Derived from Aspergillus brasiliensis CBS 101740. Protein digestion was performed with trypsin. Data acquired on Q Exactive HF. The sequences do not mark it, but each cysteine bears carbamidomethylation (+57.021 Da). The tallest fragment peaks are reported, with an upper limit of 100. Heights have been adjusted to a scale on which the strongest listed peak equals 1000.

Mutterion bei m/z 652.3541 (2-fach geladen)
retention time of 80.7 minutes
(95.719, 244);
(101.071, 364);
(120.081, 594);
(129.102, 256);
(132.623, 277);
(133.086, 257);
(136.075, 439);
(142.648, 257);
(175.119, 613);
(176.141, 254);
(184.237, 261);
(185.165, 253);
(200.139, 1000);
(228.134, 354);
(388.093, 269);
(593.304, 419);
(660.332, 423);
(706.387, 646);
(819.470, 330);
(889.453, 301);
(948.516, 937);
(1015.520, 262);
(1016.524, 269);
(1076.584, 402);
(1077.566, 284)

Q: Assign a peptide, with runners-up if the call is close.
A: NLQELLEFAAR (near certain)

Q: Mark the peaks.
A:
* 175.119 = y1
* 593.304 = y5
* 706.387 = y6
* 819.470 = y7
* 948.516 = y8
* 1076.584 = y9
* 228.134 = b2
* 200.139 = a2
* 101.071 = Imm-Q
* 120.081 = Imm-F